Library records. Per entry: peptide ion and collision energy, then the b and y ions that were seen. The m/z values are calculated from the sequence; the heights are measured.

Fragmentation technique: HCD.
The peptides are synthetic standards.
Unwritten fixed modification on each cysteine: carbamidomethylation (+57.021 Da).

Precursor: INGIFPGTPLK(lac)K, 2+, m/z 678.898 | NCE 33
(147.1128,12)[y1] (228.1343,25)[b2] (285.1557,87)[b3] (347.2289,15)[y2] (398.2398,4)[b4]
(406.7475,5)[y7^2+] (557.3657,43)[y4] (658.4134,3)[y5] (715.4349,11)[y6] (812.4876,100)[y7]
(959.5560,50)[y8] (1129.6616,12)[y10] (1243.7045,4)[y11]

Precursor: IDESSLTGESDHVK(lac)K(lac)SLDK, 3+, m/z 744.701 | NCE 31
(147.1128,33)[y1] (229.1183,100)[b2] (262.1397,26)[y2] (358.1609,26)[b3] (375.2238,13)[y3]
(445.1929,5)[b4] (462.2558,26)[y4] (532.2249,4)[b5] (549.8113,4)[y8^2+] (607.3248,6)[y9^2+]
(650.8408,4)[y10^2+] (662.3719,23)[y5] (715.3621,9)[y11^2+] (743.8728,44)[y12^2+] (794.3967,57)[y13^2+]
(850.9387,28)[y14^2+] (862.4880,18)[y6] (894.4547,35)[y15^2+] (937.9707,39)[y16^2+] (961.5565,13)[y7]
(985.9813,7)[b17^2+] (1002.4920,28)[y17^2+] (1060.0055,46)[y18^2+] (1098.6154,6)[y8] (1213.6423,5)[y9]
(1271.5386,1)[b12] (1300.6743,10)[y10] (1429.7169,1)[y11] (1486.7384,14)[y12] (1587.7860,2)[y13]
(1700.8701,1)[y14] (1857.8712,1)[b16]

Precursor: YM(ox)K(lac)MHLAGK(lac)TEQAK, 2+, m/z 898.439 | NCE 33
(147.1128,41)[y1] (218.1499,37)[y2] (311.1060,36)[b2] (346.2085,22)[y3] (475.2511,27)[y4]
(511.2221,62)[b3] (576.2988,25)[y5] (779.3215,20)[b5] (833.4363,52)[y7] (892.4056,20)[b6]
(904.4734,96)[y8] (963.4427,28)[b7] (1017.5575,63)[y9] (1154.6165,100)[y10] (1220.5802,21)[b9]
(1285.6569,20)[y11] (1485.7729,22)[y12]

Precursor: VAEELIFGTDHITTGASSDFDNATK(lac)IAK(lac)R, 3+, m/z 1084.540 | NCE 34
(171.1128,12)[b2] (175.1190,69)[y1] (300.1554,10)[b3] (375.2350,9)[y2] (429.1980,5)[b4]
(446.2722,22)[y3] (542.2820,7)[b5] (559.3562,20)[y4] (759.4723,9)[y5] (860.5200,21)[y6]
(931.5571,12)[y7] (960.5037,6)[b9] (1045.6000,19)[y8] (1075.5306,100)[b10] (1160.6270,16)[y9]
(1299.1276,6)[y23^2+] (1307.6954,18)[y10] (1355.6696,4)[y24^2+] (1422.7223,5)[y11] (1596.7864,9)[y13]
(1724.8450,5)[y15]

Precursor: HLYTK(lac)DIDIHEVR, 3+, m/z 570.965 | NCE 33
(175.1190,31)[y1] (251.1503,94)[b2] (270.6481,78)[y4^2+] (274.1874,53)[y2] (327.1901,38)[y5^2+]
(358.1923,7)[b5^2+] (384.7036,11)[y6^2+] (403.2299,51)[y3] (414.2136,20)[b3] (415.7058,11)[b6^2+]
(441.2456,13)[y7^2+] (472.2478,2)[b7^2+] (498.7591,2)[y8^2+] (515.2612,8)[b4] (529.7613,2)[b8^2+]
(540.2889,100)[y4] (598.8171,17)[y9^2+] (649.3409,18)[y10^2+] (653.3729,57)[y5] (654.8328,2)[b10^2+]
(715.3774,12)[b5] (719.3541,2)[b11^2+] (730.8726,13)[y11^2+] (768.3999,97)[y6] (787.4147,4)[y12^2+]
(830.4043,62)[b6] (881.4839,40)[y7] (943.4883,6)[b7] (996.5109,55)[y8] (1058.5153,40)[b8]
(1171.5994,7)[b9] (1196.6270,24)[y9] (1297.6747,16)[y10]

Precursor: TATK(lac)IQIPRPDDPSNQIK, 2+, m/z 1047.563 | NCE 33
(147.1128,18)[y1] (173.0921,11)[b2] (260.1969,15)[y2] (388.2554,5)[y3] (474.2558,28)[b4]
(502.2984,8)[y4] (587.3399,17)[b5] (686.3832,99)[y6] (715.3985,18)[b6] (801.4101,12)[y7]
(828.4825,7)[b7] (961.5207,5)[y16^2+] (1081.6365,8)[b9] (1266.6437,53)[y11] (1293.7162,19)[b11]
(1379.7278,15)[y12] (1408.7430,100)[b12] (1507.7864,15)[y13] (1620.8704,8)[y14] (1706.8708,5)[b15]